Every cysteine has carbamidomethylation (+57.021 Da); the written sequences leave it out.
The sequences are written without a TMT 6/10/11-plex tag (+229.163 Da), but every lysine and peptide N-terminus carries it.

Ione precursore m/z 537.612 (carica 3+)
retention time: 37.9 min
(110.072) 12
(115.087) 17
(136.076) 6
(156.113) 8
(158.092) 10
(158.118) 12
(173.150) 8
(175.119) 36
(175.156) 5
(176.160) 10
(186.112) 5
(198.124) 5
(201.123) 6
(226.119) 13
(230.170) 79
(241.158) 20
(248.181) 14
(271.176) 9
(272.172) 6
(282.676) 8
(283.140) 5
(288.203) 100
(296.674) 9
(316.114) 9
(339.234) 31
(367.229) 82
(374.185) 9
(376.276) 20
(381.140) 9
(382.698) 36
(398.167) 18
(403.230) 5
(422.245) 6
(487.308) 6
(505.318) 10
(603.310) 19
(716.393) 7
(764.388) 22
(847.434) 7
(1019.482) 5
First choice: HPQGDMIAEDIR 99%
Modifications: only the fixed ones
Monoisotopic mass: 1609.8085 Da
Intensity explained: 75%
Protein: Periplakin (PPL, O60437)
Protein positions: 97-108
Observed mass: 1609.814 Da
Residues the ladder does not order: P2-Q3, G4-D5, A8-E9
Fragment ions: 110.072 imm(H) | 158.092 y1-NH3 | 175.119 y1 | 198.124 int. PQ-CO | 226.119 int. PQ | 230.170 cleaved tag | 271.176 y2-NH3 | 283.140 int. PQG | 288.203 y2 | 296.674 b3^2 | 316.114 int. AED | 339.234 a1 | 367.229 b1 | 374.185 b5-NH3^2 | 382.698 b5^2 | 398.167 int. PQGD | 403.230 y3 | 603.310 y5 | 716.393 y6 | 764.388 b5 | 847.434 y7 | 1019.482 y9

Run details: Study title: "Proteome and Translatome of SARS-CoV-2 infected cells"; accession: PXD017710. Species: Homo sapiens. Experimental condition: run type: fraction series; material: cells; fraction: 1. The protease used was trypsin. Instrument = Q Exactive HF; fragmentation = HCD.